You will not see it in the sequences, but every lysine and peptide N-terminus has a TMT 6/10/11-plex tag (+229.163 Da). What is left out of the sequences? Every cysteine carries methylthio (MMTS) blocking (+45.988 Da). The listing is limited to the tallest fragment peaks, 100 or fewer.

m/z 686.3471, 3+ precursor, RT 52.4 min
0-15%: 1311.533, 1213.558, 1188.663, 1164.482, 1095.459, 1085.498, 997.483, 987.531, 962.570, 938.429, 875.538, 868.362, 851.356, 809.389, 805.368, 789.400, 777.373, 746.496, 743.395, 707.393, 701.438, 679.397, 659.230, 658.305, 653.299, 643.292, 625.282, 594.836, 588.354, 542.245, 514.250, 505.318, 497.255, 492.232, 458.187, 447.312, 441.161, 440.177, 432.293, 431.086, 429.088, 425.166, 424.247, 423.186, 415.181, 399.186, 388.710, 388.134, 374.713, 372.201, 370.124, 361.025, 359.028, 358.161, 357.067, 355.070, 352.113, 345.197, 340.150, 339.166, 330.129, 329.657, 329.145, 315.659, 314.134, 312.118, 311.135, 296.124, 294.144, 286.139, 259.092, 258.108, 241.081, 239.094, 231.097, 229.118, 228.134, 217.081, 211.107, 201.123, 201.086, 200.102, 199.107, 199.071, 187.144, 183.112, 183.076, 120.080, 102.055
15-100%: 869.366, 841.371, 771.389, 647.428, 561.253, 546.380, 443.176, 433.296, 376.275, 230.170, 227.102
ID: DM[Oxidation]S[Phospho]PLPESEVTLGK
Probability correct: 0.99
Theoretical neutral mass: 2056.0205 Da; Error: -0.5 ppm; Protein: Microtubule-associated protein 4 (Map4, P27546); Taxon: Mus musculus; Measured neutral mass: 2056.019 Da
Ions assigned: 102.055 [immonium E]; 183.112 [int(VT-H2O)]; 199.071 [int(ES-H2O)]; 199.107 [int(PE-CO)]; 201.123 [int(VT)]; 211.107 [int(EV-H2O)]; 217.081 [int(ES)]; 227.102 [int(PE)]; 229.118 [int(EV)]; 230.170 [tag ion]; 296.124 [int(PES-H2O)]; 314.134 [int(PES)]; 345.197 [b1]; 376.275 [y1]; 433.296 [y2]; 443.176 [int(PESE)]; 492.232 [b2]; 542.245 [int(PESEV)]; 546.380 [y3]; 561.253 [b3-H3PO4]; 594.836 [y9^2]; 643.292 [int(PESEVT)]; 647.428 [y4]; 658.305 [b4-H3PO4]; 659.230 [b3]; 746.496 [y5]; 771.389 [b5-H3PO4]; 805.368 [b5-CH4SO]; 841.371 [a5]; 851.356 [b5-H2O]; 869.366 [b5]; 875.538 [y6]; 962.570 [y7]; 997.483 [b7-H3PO4]; 1095.459 [b7]; 1164.482 [b8-H2O]; 1188.663 [y9]; 1213.558 [b9-H3PO4]; 1311.533 [b9]

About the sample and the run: The analysed material came from Mus musculus. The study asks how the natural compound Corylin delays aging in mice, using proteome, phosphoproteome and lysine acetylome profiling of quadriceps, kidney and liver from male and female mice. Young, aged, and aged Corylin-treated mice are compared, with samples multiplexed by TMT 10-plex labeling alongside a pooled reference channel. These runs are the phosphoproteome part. Conditions of this sample: strain: C57BL/6J; material: quadriceps muscle; extract: TiO2 phosphopeptide enrichment (acetyl-lysine flow-through); sex: female; mixed groups: young, aged, aged + Corylin, pooled reference. Protease used: trypsin. The mass spectrometer was Orbitrap Fusion Lumos.